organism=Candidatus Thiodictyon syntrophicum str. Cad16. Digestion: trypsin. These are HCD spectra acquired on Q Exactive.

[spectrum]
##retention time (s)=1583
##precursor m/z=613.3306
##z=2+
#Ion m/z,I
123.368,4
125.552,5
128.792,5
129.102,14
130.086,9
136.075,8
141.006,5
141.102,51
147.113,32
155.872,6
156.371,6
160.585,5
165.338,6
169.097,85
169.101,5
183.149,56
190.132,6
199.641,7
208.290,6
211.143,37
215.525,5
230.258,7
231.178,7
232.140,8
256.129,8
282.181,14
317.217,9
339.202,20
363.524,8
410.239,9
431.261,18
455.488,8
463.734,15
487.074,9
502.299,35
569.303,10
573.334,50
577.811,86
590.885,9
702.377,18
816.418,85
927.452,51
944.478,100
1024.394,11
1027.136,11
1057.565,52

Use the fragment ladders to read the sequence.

For precursor m/z 613.3306 and charge 2+: neutral mass 1224.647 Da.

The y series goes from the C-terminus, and its starting value is water plus a proton (19.018):
y1 147.113: +128.095 = K
y3 317.217: +170.104 = possibly A + V, or G + L/I (order not shown)
y4 431.261: +114.044 = N
y5 502.299: +71.038 = A
y6 573.334: +71.035 = A
y7 702.377: +129.043 = E
y8 816.418: +114.041 = N
y9 944.478: +128.060 = Q
y10 1057.565: +113.087 = L/I
Step from the last y ion to MH+: 168.09 = possibly A + P (order not shown)

b series, read from the N-terminus, starting from a proton (1.007):
b2 169.097: +168.090 = possibly A + P (order not shown)
b3 282.181: +113.084 = L/I
b4 410.239: +128.058 = Q

These steps get as far as [gap 168.090]LQNEAAN[gap 170.104]K, leaving the gaps open. L stands for leucine or isoleucine, which have the same mass.

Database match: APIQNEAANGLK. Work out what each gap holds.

The gap of 168.090 is AP, calculated 168.090.
The gap of 170.104 is GL, calculated 170.106.
Total: 1224.646 Da calculated, 1224.647 Da from the precursor.

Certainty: 99%
Marked peaks:
- 129.102: y1-18
- 130.086: y1-17
- 141.102: a2
- 147.113: y1
- 169.097: b2
- 183.149: int(PI-28)
- 211.143: int(PI)
- 282.181: b3
- 317.217: y3
- 339.202: int(PIQ)
- 410.239: b4
- 431.261: y4
- 463.734: y9-18^2
- 502.299: y5
- 569.303: y11-17^2
- 573.334: y6
- 577.811: y11^2
- 702.377: y7
- 816.418: y8
- 927.452: y9-17
- 944.478: y9
- 1057.565: y10